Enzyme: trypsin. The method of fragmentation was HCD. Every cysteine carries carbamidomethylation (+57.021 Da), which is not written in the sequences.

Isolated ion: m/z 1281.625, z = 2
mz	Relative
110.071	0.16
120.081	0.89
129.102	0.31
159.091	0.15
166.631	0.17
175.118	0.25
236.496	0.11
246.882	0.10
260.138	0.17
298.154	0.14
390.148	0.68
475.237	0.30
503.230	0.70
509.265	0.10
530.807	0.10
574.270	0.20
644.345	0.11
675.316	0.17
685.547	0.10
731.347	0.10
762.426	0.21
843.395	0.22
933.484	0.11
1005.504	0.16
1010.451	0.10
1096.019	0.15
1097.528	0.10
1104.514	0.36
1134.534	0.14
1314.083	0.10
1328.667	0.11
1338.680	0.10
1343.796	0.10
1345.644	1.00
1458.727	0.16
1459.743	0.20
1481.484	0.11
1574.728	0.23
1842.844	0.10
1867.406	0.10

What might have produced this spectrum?
#1 (-17.03)-QMFLATWKDIPNENEAQFQIR (99%)

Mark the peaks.
- y1+ +R, 175.118
- y6+, 762.426
- y8+ +NE, 1005.504
- y9+ +E, 1134.534
- y11+ +PN, 1345.644
- y12+ +I, 1458.727
- b3+ +(-17.03)-QMF, 390.148
- b4+ +L, 503.230
- b5+ +A, 574.270
- b6+ +T, 675.316
- b9+ +WKD, 1104.514
- b7-H2O+, 843.395
- a4+, 475.237
- imm F, 120.081
- imm W, 159.091

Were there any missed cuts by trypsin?
1: after K8.

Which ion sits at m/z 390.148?
Ion: b3+. m/z: 390.148. Corresponds to the first 3 residues (QMF), charge 1+.

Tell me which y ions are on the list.
y1, y6, y8, y9, y11 and y12.

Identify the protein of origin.
AP-1 complex subunit beta-1 (AP1B1, Q10567), residues 844 to 864.